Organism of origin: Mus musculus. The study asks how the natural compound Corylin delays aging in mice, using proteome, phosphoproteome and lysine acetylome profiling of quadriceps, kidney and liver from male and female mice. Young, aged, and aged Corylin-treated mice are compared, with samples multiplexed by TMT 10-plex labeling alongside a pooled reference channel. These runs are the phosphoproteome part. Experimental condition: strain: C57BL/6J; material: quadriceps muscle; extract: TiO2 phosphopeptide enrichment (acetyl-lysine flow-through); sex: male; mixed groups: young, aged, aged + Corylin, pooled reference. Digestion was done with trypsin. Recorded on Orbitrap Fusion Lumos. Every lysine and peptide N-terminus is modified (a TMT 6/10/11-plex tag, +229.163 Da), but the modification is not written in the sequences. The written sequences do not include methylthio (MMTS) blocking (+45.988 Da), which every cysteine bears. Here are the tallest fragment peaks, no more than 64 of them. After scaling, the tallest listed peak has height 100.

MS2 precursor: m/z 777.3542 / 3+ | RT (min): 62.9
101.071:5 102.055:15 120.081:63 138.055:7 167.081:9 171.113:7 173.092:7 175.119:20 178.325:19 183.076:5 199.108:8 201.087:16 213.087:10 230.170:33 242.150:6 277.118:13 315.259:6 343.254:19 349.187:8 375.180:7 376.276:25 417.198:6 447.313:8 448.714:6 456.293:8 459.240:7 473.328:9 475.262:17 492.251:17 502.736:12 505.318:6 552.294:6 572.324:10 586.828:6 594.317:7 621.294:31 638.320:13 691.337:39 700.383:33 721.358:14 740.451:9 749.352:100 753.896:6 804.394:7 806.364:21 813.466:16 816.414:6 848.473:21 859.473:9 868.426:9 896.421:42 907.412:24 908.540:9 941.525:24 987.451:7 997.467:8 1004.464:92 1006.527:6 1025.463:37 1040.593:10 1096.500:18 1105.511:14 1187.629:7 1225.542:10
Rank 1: ICEQFEAETPTDSEATQR - 99%
Calculated mass: 2329.0405 Da
Precursor error: +0.1 ppm
Explained intensity: 67%
From protein: Peroxisomal biogenesis factor 19 (Pex19, Q8VCI5)
Location: 228-245
Measured neutral mass: 2329.041 Da
Annotated peaks: 175.119 is y1, 475.262 is y4, 691.337 is y6, 806.364 is y7, 907.412 is y8, 1004.464 is y9, 502.736 is y9(2+), 1105.511 is y10, 343.254 is b1, 492.251 is b2, 621.294 is b3, 749.352 is b4, 896.421 is b5, 1025.463 is b6, 1096.500 is b7, 1225.542 is b8, 315.259 is a1, 721.358 is a4, 868.426 is a5, 997.467 is a6, 171.113 is int(TP-CO), 173.092 is int(AT), 183.076 is int(EA-H2O), 199.108 is int(TP), 201.087 is int(EA), 277.118 is int(FE), 101.071 is Q immonium, 102.055 is E immonium, 120.081 is F immonium, 230.170 is tag ion